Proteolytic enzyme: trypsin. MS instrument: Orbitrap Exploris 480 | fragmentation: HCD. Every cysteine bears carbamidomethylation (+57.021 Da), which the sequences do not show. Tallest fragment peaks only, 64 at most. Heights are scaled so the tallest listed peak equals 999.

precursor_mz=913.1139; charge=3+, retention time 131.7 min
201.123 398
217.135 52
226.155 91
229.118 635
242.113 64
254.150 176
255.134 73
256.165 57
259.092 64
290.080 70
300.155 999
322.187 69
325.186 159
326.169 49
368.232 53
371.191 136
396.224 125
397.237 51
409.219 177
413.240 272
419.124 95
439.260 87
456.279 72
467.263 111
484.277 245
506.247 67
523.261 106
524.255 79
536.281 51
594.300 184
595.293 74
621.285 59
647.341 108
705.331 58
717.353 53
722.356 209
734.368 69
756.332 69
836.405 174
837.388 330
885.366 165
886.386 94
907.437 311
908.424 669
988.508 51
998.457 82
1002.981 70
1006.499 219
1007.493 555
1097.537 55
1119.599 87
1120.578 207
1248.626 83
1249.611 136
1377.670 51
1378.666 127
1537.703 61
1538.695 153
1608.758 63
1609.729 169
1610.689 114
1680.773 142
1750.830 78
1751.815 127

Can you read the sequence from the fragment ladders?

A neutral mass of 2736.320 Da follows from the precursor at m/z 913.1139 with charge 3+.

y ladder, read from the C-terminal end, beginning with water plus a proton (19.018):
y2 322.187: +303.169 = a gap consistent with F + R
y3 409.219: +87.032 = S
y4 523.261: +114.042 = N
y5 594.300: +71.039 = A
y6 722.356: +128.056 = Q
y7 836.405: +114.049 = N
y8 907.437: +71.032 = A
y9 1006.499: +99.062 = V
y10 1119.599: +113.100 = L/I
y11 1248.626: +129.027 = E
y12 1377.670: +129.044 = E
y13 1537.703: +160.033 = C(+57.02)
y(n) 1750.830: +213.127 = a gap consistent with G + R, or N + V
MH+ exceeds the last y ion by 986.50, corresponding to an unread stretch

Reading the b ions from the N-terminus, with a proton (1.007) as the start:
b2 229.118: +228.111 = a gap consistent with D + L/I, or E + V, or M + P
b3 300.155: +71.037 = A
b4 413.240: +113.085 = L/I
b5 484.277: +71.037 = A
b6 647.341: +163.064 = Y
b7 734.368: +87.027 = S

From b 734.368, y 1750.830 and the neutral mass: 253.14 = a gap consistent with P + R

From these steps alone: [gap 228.111]ALAYS[gap 253.14][gap 213.127]CEELVANQANS[gap 303.169]. Mass does not tell L from I, so L stands for either.

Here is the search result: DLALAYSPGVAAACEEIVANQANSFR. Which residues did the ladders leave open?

DL weighs 228.111, for the gap of 228.111.
PGV weighs 253.143, for the gap of 253.14.
AAA weighs 213.111, for the gap of 213.127.
FR weighs 303.170, for the gap of 303.169.
Its calculated mass is 2736.318 Da, and the precursor gives 2736.320.

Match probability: 99%
Annotated peaks: y2 at 322.187, y3 at 409.219, y4 at 523.261, y5 at 594.300, y6 at 722.356, y7 at 836.405, y8 at 907.437, y9 at 1006.499, y10 at 1119.599, y11 at 1248.626, y12 at 1377.670, y13 at 1537.703, y16 at 1750.830, b2 at 229.118, b3 at 300.155, b4 at 413.240, b5 at 484.277, b6 at 647.341, b7 at 734.368, y6-17 at 705.331, a2 at 201.123, a5 at 456.279, int. SPG at 242.113, int. PGV at 254.150, int. ALA at 256.165, int. EE at 259.092, int. CE at 290.080, int. PGVA at 325.186, int. PGVAA at 396.224, int. CEE at 419.124, int. PGVAAA at 467.263